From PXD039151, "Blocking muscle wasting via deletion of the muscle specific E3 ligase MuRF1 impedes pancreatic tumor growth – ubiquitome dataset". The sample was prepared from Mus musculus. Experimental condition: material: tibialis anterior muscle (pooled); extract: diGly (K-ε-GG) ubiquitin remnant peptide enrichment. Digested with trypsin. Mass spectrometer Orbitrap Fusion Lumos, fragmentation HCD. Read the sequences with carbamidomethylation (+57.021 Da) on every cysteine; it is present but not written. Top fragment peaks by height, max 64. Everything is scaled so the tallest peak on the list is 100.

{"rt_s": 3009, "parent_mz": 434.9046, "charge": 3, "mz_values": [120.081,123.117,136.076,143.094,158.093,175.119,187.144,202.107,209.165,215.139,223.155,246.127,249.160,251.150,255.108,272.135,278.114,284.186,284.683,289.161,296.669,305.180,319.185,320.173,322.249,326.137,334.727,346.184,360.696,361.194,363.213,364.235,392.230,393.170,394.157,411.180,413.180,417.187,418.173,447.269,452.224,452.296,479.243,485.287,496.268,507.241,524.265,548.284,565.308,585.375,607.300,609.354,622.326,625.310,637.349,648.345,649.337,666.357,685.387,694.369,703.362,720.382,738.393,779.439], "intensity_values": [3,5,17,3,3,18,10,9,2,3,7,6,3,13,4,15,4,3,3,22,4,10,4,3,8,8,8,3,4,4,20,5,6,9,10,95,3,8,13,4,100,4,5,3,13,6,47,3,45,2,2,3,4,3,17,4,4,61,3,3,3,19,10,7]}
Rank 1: CLHIITLYNR (high)
Modifications: only the fixed ones
Explained intensity: 75%
Bonds covered: 7 of 9
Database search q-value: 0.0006
Neutral mass: 1301.692 Da
Termini: one end was not made by the enzyme
Residues the ladder does not order: C1-H3
Fragment annotation:
136.076,Y immonium
158.093,y1-NH3+
175.119,y1+
187.144,int IT-CO
215.139,int IT
223.155,int LH-CO
246.127,a2+
251.150,int LH
272.135,y2-NH3+
278.114,int YN
289.161,y2+
360.696,b6-H2O++
364.235,int LHI
393.170,b3-H2O+
411.180,b3+
452.224,y3+
496.268,a4+
524.265,b4+
548.284,y4-NH3+
565.308,y4+
609.354,a5+
637.349,b5+
648.345,y5-H2O+
666.357,y5+
720.382,b6-H2O+
738.393,b6+
779.439,y6+